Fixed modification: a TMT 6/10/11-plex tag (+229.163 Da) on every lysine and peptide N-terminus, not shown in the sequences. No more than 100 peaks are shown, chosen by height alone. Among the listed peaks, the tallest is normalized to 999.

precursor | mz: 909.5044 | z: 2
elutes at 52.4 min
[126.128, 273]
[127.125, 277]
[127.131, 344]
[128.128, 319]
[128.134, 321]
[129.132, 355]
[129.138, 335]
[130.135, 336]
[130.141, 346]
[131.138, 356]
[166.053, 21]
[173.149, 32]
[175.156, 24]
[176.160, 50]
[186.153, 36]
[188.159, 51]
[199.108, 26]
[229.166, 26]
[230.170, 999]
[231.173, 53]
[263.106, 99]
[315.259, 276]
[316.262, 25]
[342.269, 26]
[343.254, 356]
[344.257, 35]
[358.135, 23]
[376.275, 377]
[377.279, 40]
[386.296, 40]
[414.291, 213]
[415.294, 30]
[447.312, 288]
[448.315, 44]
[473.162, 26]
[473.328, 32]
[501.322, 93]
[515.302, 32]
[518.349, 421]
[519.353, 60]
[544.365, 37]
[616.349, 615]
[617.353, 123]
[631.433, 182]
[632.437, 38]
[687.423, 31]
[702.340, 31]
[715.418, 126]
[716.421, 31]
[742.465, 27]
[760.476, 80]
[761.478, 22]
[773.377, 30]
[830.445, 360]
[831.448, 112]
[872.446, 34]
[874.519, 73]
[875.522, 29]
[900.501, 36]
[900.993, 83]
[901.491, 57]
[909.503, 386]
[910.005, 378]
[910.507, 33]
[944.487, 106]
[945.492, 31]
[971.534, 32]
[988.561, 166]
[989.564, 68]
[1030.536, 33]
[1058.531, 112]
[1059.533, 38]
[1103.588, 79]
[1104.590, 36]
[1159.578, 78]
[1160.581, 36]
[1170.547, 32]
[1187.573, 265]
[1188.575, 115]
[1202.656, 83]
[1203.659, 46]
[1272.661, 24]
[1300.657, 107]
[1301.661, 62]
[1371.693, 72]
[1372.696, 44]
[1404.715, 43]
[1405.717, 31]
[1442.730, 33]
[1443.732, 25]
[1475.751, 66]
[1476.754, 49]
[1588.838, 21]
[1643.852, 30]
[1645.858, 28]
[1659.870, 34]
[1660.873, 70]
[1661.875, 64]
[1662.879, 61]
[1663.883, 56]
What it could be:
1. IASDVDNNEIAAK (prob. 0.99)
Modified residues: only the fixed ones; Calculated monoisotopic mass: 1816.9936 Da; Explained intensity: 93%; Backbone bonds with an ion: 12 of 12; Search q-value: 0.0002; Species: Drosophila melanogaster; Measured neutral mass: 1816.994 Da
Ion assignments:
- 126.128: reporter ion
- 127.125: reporter ion
- 127.131: reporter ion
- 128.128: reporter ion
- 128.134: reporter ion
- 129.132: reporter ion
- 129.138: reporter ion
- 130.135: reporter ion
- 130.141: reporter ion
- 131.138: reporter ion
- 230.170: tag ion
- 231.173: tag ion isotope
- 315.259: a1
- 316.262: a1 isotope
- 343.254: b1
- 344.257: b1 isotope
- 358.135: int NNE
- 376.275: y1
- 377.279: y1 isotope
- 386.296: a2
- 414.291: b2
- 415.294: b2 isotope
- 447.312: y2
- 448.315: y2 isotope
- 473.162: int DNNE
- 473.328: a3
- 501.322: b3
- 518.349: y3
- 519.353: y3 isotope
- 616.349: b4
- 617.353: b4 isotope
- 631.433: y4
- 632.437: y4 isotope
- 687.423: a5
- 715.418: b5
- 716.421: b5 isotope
- 742.465: y5-H2O
- 760.476: y5
- 761.478: y5 isotope
- 830.445: b6
- 831.448: b6 isotope
- 874.519: y6
- 875.522: y6 isotope
- 900.501: precursor-H2O(2+)
- 900.993: precursor-NH3(2+)
- 901.491: precursor-NH3(2+) isotope
- 909.503: precursor(2+)
- 910.005: precursor(2+) isotope
- 910.507: precursor(2+) 2nd isotope
- 944.487: b7
- 945.492: b7 isotope
- 971.534: y7-NH3
- 988.561: y7
- 989.564: y7 isotope
- 1030.536: a8
- 1058.531: b8
- 1059.533: b8 isotope
- 1103.588: y8
- 1104.590: y8 isotope
- 1159.578: a9
- 1160.581: a9 isotope
- 1170.547: b9-NH3
- 1187.573: b9
- 1188.575: b9 isotope
- 1202.656: y9
- 1203.659: y9 isotope
- 1272.661: a10
- 1300.657: b10
- 1301.661: b10 isotope
- 1371.693: b11
- 1372.696: b11 isotope
- 1404.715: y11
- 1405.717: y11 isotope
- 1442.730: b12
- 1443.732: b12 isotope
- 1475.751: y12
- 1476.754: y12 isotope

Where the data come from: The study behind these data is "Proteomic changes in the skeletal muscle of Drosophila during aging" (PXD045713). The sample derives from Drosophila melanogaster. Sample conditions: run type: fraction series; strain: w1118; material: thorax (skeletal muscle), male; mixed conditions: age 1 week and 8 weeks; fraction: 8. Protein cleavage by trypsin. Run on Orbitrap Fusion, fragmented with HCD.